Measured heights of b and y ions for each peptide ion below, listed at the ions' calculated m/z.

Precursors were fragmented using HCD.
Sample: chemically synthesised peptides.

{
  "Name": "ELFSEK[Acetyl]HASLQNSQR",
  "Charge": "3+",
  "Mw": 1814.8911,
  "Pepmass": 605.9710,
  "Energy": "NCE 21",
  "peaks": [[175.119, 1, "y1"], [243.134, 16, "b2"], [252.630, 1, "y4^2"], [303.178, 1, "y2"], [316.659, 4, "y5^2"], [373.201, 4, "y6^2"], [390.202, 7, "b3"], [416.717, 1, "y7^2"], [504.252, 17, "y4"], [520.765, 6, "y9^2"], [605.818, 29, "y10^2"], [632.311, 18, "y5"], [656.830, 1, "b11^2"], [670.339, 24, "y11^2"], [713.855, 99, "y12^2"], [745.395, 6, "y6"], [787.390, 100, "y13^2"], [832.427, 4, "y7"], [843.932, 2, "y14^2"], [903.464, 2, "y8"]]
}

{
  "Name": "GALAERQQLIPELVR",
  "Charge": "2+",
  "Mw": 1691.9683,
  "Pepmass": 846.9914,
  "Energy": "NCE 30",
  "peaks": [[175.119, 94, "y1"], [242.150, 10, "b3"], [313.187, 5, "b4"], [387.271, 50, "y3"], [540.812, 6, "b10^2"], [598.331, 18, "b6"], [613.367, 100, "y5"], [626.380, 81, "y10^2"], [690.902, 8, "y11^2"], [726.420, 27, "y12^2"], [818.481, 8, "y14^2"], [854.448, 6, "b8"], [1080.616, 99, "b10"], [1095.652, 34, "y9"], [1306.711, 38, "b12"], [1419.795, 8, "b13"], [1518.864, 35, "b14"]]
}

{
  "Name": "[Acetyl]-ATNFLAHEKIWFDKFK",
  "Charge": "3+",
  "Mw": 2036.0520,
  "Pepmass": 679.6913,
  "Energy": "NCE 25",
  "peaks": [[147.113, 15, "y1"], [215.103, 24, "b2"], [294.181, 36, "y2"], [329.146, 40, "b3"], [422.276, 24, "y3"], [435.729, 18, "y6^2"], [476.214, 48, "b4"], [492.271, 18, "y7^2"], [537.303, 9, "y4"], [556.319, 13, "y8^2"], [584.311, 45, "b10^2"], [589.298, 16, "b5"], [620.840, 27, "y9^2"], [660.335, 18, "b6"], [677.351, 15, "b11^2"], [684.372, 43, "y5"], [689.369, 43, "y10^2"], [724.888, 55, "y11^2"], [781.430, 97, "y12^2"], [808.399, 19, "b13^2"], [854.964, 100, "y13^2"], [870.451, 60, "y6"], [872.446, 22, "b14^2"], [911.986, 73, "y14^2"], [926.437, 10, "b8"], [945.981, 21, "b15^2"], [962.509, 60, "y15^2"], [983.535, 21, "y7"], [1054.532, 24, "b9"]]
}

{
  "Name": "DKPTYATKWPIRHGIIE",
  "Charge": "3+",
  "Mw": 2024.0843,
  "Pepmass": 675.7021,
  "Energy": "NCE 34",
  "peaks": [[148.060, 42, "y1"], [244.129, 18, "b2"], [261.145, 23, "y2"], [467.777, 6, "y8^2"], [568.309, 7, "y5"], [675.388, 100, "y11^2"], [710.907, 4, "y12^2"], [724.410, 8, "y6"], [792.438, 7, "y13^2"], [837.494, 8, "y7"], [842.962, 8, "y14^2"], [882.981, 10, "b15^2"], [891.489, 34, "y15^2"], [905.473, 9, "b8"], [934.547, 80, "y8"], [1120.626, 28, "y9"], [1248.721, 7, "y10"], [1349.769, 5, "y11"]]
}

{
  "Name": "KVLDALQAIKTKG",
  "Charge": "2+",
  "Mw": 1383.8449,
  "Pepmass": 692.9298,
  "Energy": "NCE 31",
  "peaks": [[204.134, 41, "y2"], [228.171, 24, "b2"], [305.182, 48, "y3"], [341.255, 24, "b3"], [433.277, 55, "y4"], [546.361, 21, "y5"], [579.348, 41, "y11^2"], [591.366, 31, "b11^2"], [617.398, 24, "y6"], [628.882, 17, "y12^2"], [640.403, 14, "b6"], [655.414, 100, "b12^2"], [745.457, 21, "y7"], [839.499, 24, "b8"], [929.578, 31, "y9"], [952.583, 66, "b9"], [1044.605, 48, "y10"], [1080.678, 21, "b10"], [1157.689, 79, "y11"], [1181.725, 14, "b11"], [1256.757, 21, "y12"]]
}

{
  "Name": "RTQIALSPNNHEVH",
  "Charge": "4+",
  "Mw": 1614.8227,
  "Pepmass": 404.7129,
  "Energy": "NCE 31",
  "peaks": [[156.077, 57, "y1"], [193.611, 4, "b3^2"], [250.153, 2, "b4^2"], [255.145, 8, "y2"], [258.156, 12, "b2"], [282.800, 2, "y7^3"], [285.672, 2, "b5^2"], [318.148, 1, "y5^2"], [375.170, 7, "y6^2"], [384.188, 3, "y3"], [386.215, 100, "b3"], [423.696, 76, "y7^2"], [467.212, 38, "y8^2"], [499.299, 40, "b4"], [521.247, 5, "y4"], [523.754, 6, "y9^2"], [559.273, 3, "y10^2"], [570.336, 14, "b5"], [635.290, 5, "y5"], [683.420, 2, "b6"], [749.333, 6, "y6"], [846.385, 11, "y7"], [933.417, 3, "y8"]]
}

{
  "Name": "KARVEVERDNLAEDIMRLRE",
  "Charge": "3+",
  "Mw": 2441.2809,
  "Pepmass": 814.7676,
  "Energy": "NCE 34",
  "peaks": [[148.060, 16, "y1"], [200.139, 7, "b2"], [304.162, 9, "y2"], [356.240, 16, "b3"], [409.239, 27, "y6^2"], [417.246, 9, "y3"], [466.753, 9, "y7^2"], [484.785, 11, "b8^2"], [542.299, 48, "b9^2"], [584.352, 18, "b5"], [599.320, 20, "b10^2"], [680.356, 25, "y11^2"], [691.381, 5, "b12^2"], [737.870, 9, "y12^2"], [755.902, 27, "b13^2"], [812.462, 14, "b7"], [813.416, 100, "b14^2"], [815.920, 25, "y13^2"], [817.471, 23, "y6"], [869.958, 9, "b15^2"], [929.976, 5, "y15^2"], [932.498, 7, "y7"], [935.478, 5, "b16^2"], [1044.031, 7, "y17^2"], [1070.071, 5, "b18^2"]]
}

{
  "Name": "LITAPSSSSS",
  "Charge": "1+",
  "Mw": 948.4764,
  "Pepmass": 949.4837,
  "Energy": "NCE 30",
  "peaks": [[193.082, 2, "y2"], [227.175, 10, "b2"], [328.223, 12, "b3"], [367.146, 3, "y4"], [399.260, 4, "b4"], [454.178, 3, "y5"], [496.313, 1, "b5"], [551.231, 100, "y6"], [622.268, 15, "y7"], [723.316, 3, "y8"]]
}

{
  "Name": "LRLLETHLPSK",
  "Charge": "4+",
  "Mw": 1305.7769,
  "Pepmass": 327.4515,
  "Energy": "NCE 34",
  "peaks": [[147.113, 34, "y1"], [166.102, 4, "y3^2"], [228.134, 3, "y6^3"], [234.145, 49, "y2"], [270.192, 100, "b2"], [291.174, 17, "y5^2"], [331.198, 80, "y3"], [341.698, 7, "y6^2"], [383.277, 51, "b3"], [398.572, 1, "y10^3"], [444.282, 24, "y4"], [496.361, 9, "b4"], [581.341, 4, "y5"], [625.403, 10, "b5"], [682.388, 6, "y6"], [726.451, 7, "b6"], [863.510, 3, "b7"]]
}

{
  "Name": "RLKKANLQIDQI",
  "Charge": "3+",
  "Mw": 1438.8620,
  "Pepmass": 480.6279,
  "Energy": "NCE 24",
  "peaks": [[132.102, 19, "y1"], [260.160, 3, "y2"], [375.187, 1, "y3"], [412.777, 2, "b7^2"], [476.806, 23, "b8^2"], [533.348, 38, "b9^2"], [590.862, 79, "b10^2"], [654.891, 100, "b11^2"]]
}

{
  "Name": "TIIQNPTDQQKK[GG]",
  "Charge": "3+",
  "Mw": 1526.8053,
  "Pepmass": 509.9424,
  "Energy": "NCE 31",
  "peaks": [[215.139, 100, "b2"], [261.156, 25, "y1"], [328.223, 13, "b3"], [389.251, 22, "y2"], [431.225, 5, "y6^2"], [456.282, 6, "b4"], [479.751, 74, "y7^2"], [517.309, 11, "y3"], [536.773, 37, "y8^2"], [570.325, 22, "b5"], [600.802, 17, "y9^2"], [645.368, 15, "y4"], [657.344, 31, "y10^2"], [760.395, 53, "y5"], [861.442, 17, "y6"], [883.452, 3, "b8"], [958.495, 80, "y7"], [1072.538, 39, "y8"], [1200.597, 3, "y9"]]
}

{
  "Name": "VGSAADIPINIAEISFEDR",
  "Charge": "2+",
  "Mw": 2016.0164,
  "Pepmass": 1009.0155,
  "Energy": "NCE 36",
  "peaks": [[157.097, 3, "b2"], [175.119, 15, "y1"], [244.129, 5, "b3"], [290.146, 8, "y2"], [315.166, 3, "b4"], [386.203, 3, "b5"], [419.188, 3, "y3"], [501.230, 13, "b6"], [566.257, 3, "y4"], [614.314, 2, "b7"], [653.289, 9, "y5"], [766.373, 11, "y6"], [895.416, 5, "y7"], [966.453, 16, "y8"], [1079.537, 7, "y9"], [1193.580, 12, "y10"], [1306.664, 5, "y11"], [1403.717, 100, "y12"], [1516.801, 7, "y13"], [1631.828, 4, "y14"]]
}

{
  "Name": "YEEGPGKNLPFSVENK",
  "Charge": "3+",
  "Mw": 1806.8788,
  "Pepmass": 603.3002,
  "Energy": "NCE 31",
  "peaks": [[147.113, 19, "y1"], [261.156, 35, "y2"], [293.113, 73, "b2"], [381.177, 1, "b7^2"], [390.198, 19, "y3"], [410.714, 49, "y7^2"], [422.156, 9, "b3"], [438.198, 4, "b8^2"], [479.177, 4, "b4"], [489.267, 12, "y4"], [494.740, 4, "b9^2"], [543.267, 3, "b10^2"], [576.299, 43, "y5"], [588.325, 6, "y10^2"], [616.835, 2, "y11^2"], [665.362, 24, "y12^2"], [693.872, 36, "y13^2"], [723.367, 33, "y6"], [758.394, 37, "y14^2"], [761.346, 11, "b7"], [820.420, 100, "y7"], [822.915, 17, "y15^2"], [875.389, 20, "b8"], [933.504, 9, "y8"], [988.473, 15, "b9"], [1047.547, 11, "y9"], [1175.642, 1, "y10"], [1232.663, 2, "y11"]]
}

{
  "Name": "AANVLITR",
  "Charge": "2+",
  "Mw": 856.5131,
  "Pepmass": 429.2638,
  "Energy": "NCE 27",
  "peaks": [[143.081, 25, "b2"], [175.119, 7, "y1"], [257.124, 38, "b3"], [276.167, 13, "y2"], [301.205, 1, "y5^2"], [356.193, 11, "b4"], [358.227, 2, "y6^2"], [389.251, 48, "y3"], [469.277, 2, "b5"], [502.335, 100, "y4"], [601.403, 24, "y5"], [715.446, 34, "y6"], [786.483, 3, "y7"]]
}